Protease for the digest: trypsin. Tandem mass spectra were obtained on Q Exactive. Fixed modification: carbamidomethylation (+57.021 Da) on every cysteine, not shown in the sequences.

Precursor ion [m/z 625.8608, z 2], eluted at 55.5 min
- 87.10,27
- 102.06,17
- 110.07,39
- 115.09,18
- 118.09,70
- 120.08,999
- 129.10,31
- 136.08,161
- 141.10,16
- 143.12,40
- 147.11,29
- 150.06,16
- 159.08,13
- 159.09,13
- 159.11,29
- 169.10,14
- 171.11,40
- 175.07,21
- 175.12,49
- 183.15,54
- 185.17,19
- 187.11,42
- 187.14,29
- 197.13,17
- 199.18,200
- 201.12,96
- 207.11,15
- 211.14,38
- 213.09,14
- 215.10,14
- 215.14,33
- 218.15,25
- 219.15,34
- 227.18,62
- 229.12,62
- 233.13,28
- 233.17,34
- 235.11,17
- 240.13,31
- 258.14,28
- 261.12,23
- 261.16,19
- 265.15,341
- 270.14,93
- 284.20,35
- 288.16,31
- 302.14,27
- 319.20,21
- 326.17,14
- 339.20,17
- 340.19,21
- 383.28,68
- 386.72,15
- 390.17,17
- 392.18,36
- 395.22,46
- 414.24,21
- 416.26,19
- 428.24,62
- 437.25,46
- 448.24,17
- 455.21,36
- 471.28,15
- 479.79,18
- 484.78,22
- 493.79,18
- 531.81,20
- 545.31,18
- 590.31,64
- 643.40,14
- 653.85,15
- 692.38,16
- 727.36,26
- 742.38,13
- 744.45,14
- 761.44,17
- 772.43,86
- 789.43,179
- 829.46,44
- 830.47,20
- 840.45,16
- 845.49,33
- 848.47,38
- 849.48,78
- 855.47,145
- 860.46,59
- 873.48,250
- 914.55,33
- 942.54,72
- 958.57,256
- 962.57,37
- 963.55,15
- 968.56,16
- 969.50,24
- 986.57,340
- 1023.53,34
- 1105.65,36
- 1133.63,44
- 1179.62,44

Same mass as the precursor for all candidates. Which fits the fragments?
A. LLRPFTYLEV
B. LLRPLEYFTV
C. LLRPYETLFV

C, namely LLRPYETLFV. Match counts for b and y ions: 4 for A, 4 for B and 12 for C.

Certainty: near certain
What each peak is: E immonium (102.06), y1 (118.09), F immonium (120.08), Y immonium (136.08), TL-28 internal (187.14), TL-18 internal (197.13), a2 (199.18), TL internal (215.14), b2 (227.18), PY-28 internal (233.13), LF-28 internal (233.17), PY internal (261.12), LF internal (261.16), y2 (265.15), b3 (383.28), b6^2+ (386.72), PYE internal (390.17), b7-18^2+ (428.24), b7^2+ (437.25), b8-18^2+ (484.78), b8^2+ (493.79), b5 (643.40), b6 (772.43), a7 (845.49), b7-18 (855.47), b7 (873.48), a8 (958.57), b8-18 (968.56), b8 (986.57), a9 (1105.65), b9 (1133.63)